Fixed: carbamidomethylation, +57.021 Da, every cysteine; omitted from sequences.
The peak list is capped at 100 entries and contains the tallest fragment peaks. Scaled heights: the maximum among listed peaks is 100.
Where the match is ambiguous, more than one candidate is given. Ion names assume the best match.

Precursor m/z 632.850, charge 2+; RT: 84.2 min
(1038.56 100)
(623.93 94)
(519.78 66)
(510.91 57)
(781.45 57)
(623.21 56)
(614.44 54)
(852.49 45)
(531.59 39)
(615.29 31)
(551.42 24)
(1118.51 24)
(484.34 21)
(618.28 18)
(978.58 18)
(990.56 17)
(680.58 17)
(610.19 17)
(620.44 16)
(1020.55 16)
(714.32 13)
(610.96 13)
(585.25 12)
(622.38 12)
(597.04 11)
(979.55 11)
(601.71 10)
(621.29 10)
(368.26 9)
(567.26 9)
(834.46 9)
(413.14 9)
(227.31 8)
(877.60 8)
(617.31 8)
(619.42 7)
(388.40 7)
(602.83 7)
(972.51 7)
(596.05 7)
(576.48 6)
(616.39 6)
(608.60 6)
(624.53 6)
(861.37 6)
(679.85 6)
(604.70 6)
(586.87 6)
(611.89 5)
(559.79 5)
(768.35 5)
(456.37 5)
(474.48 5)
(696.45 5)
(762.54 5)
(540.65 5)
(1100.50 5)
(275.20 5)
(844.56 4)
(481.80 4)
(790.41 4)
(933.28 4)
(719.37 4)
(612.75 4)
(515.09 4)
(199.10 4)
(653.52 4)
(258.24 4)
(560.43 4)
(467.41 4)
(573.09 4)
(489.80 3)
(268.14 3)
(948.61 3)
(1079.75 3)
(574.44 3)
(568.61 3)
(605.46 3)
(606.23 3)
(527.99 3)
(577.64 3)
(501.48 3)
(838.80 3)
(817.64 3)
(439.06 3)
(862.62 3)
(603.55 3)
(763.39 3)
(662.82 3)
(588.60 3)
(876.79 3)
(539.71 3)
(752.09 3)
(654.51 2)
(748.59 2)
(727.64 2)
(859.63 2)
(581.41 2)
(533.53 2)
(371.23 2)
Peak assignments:
- 1038.56: y8
- 623.93: p-H2O++
- 519.78: y8++
- 510.91: y8-H2O++
- 781.45: y6
- 852.49: y7
- 551.42: y4
- 1118.51: b9
- 484.34: b4
- 990.56: b8
- 680.58: y5
- 1020.55: y8-H2O
- 714.32: b6
- 585.25: b5
- 834.46: y7-H2O
- 227.31: b2
- 877.60: b7
- 388.40: y3
- 972.51: b8-H2O
- 456.37: a4
- 696.45: b6-H2O
- 275.20: y2
- 371.23: y3-NH3
Suggested sequence: LLWATEYIQK
P(correct): 99%
Alternative assignments: -
Mods: none
Intensity explained: 51%
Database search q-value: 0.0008
Taxon: Saccharomyces cerevisiae
Measured neutral mass: 1263.685 Da
Stretches of unproven order: none

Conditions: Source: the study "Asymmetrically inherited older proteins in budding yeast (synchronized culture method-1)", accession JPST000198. The sample was prepared from Saccharomyces cerevisiae. Sample conditions: material: daughter cells; treatment: alpha-factor synchronization; time: one cell cycle after G1 release; fraction: fraction 11. Protein cleavage by trypsin. Measured on LTQ Orbitrap. The fragment scans are low resolution (about ±0.5 m/z).